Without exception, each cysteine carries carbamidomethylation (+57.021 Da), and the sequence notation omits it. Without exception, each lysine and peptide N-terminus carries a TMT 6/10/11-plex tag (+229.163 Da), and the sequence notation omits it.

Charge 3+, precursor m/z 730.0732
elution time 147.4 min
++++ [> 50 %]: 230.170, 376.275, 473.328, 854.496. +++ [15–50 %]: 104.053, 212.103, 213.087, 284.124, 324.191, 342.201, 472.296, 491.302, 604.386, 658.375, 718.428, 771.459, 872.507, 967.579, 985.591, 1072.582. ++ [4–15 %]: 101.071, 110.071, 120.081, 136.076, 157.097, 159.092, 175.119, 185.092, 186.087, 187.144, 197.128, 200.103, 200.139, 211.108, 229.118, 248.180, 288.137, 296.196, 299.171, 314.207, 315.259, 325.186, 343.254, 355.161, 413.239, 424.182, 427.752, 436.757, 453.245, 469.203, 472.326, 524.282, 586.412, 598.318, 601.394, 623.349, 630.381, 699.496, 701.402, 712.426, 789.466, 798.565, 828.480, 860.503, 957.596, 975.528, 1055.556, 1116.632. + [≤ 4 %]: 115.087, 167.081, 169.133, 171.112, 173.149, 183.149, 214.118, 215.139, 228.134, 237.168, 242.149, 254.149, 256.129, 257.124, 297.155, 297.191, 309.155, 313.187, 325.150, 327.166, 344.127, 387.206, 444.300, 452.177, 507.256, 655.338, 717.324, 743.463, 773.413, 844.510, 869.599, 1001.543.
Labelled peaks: y1 = 376.275, y2 = 491.302, y3 = 604.386, y4 = 718.428, y5 = 789.466, y6 = 860.503, y7 = 975.528, y8 = 1072.582, b1 = 343.254, b2 = 472.296, b3 = 658.375, b4 = 771.459, b5 = 872.507, b6 = 985.591, b7 = 1116.632, y4-17 = 701.402, y8-17 = 1055.556, b5-18 = 854.496, b6-18 = 967.579, a1 = 315.259, a2 = 444.300, a3 = 630.381, a4 = 743.463, a5 = 844.510, a6 = 957.596, internal PD-28 = 185.092, internal AN = 186.087, internal LT-28 = 187.144, internal LT-18 = 197.128, internal NL-28 = 200.139, internal PD = 213.087, internal LT = 215.139, internal NL = 228.134, internal LD = 229.118, internal AAN = 257.124, internal PDA = 284.124, internal ANL = 299.171, internal MPD = 344.127, internal PDAA = 355.161, internal PDAAN = 469.203, immonium M = 104.053, immonium W = 159.092, intact tag = 230.170
Proposed sequence: LEWLTLMPDAANLDK
Assignment confidence: confident
Mods: only the fixed ones
Formula: C94[13C]8H164N20[15N]2O28S
Monoisotopic mass: 2187.2015 Da
Precursor mass error: -1.7 ppm
Bonds covered: 14 of 14
From protein: Extended synaptotagmin-2 (Esyt2, Q3TZZ7)
Taxon: Mus musculus
Neutral mass: 2187.198 Da

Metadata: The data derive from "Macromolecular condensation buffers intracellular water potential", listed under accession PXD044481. Taxonomy: Mus musculus. Experimental condition: material: primary lung fibroblasts; tmt channels: control, hypoosmotic, hyperosmotic, low temperature, high temperature (duplicates) mixed in one run. The enzyme used for digestion was trypsin. Precursors were fragmented using HCD; instrument: Q Exactive.